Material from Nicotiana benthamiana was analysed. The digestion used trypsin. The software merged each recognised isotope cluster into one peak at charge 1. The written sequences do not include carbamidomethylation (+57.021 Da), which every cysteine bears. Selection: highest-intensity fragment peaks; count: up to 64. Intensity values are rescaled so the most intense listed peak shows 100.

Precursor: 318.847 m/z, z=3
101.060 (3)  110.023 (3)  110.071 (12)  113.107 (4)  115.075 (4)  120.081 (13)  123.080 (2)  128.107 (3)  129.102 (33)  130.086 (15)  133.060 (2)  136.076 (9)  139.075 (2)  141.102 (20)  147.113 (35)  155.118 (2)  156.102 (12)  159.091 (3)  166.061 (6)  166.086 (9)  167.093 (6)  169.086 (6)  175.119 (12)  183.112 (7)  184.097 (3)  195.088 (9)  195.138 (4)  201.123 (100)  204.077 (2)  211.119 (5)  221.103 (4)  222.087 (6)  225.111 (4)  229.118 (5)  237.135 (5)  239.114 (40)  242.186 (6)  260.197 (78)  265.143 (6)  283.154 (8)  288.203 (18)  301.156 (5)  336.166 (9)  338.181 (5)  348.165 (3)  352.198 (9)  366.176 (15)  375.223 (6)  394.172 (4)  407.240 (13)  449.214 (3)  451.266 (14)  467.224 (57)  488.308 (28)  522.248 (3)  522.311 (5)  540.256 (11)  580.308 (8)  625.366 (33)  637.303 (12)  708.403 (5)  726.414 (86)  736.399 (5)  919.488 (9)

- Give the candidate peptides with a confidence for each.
  DITHLDLK 0.99

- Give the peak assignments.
  a2 (201.123), y6 (726.414), y2 (260.197), b4 (467.224), int TH (239.114), y1 (147.113), y5 (625.366), y1-H2O (129.102), y4 (488.308), y1-NH3 (130.086), int HLD (366.176), imm. H (110.071), int ITH (352.198), b5 (580.308), y2-H2O (242.186), y3 (375.223), int TH-CO (211.119), b2 (229.118), y6-H2O (708.403), b4-H2O++ (225.111), int TH-H2O (221.103), b4-H2O (449.214)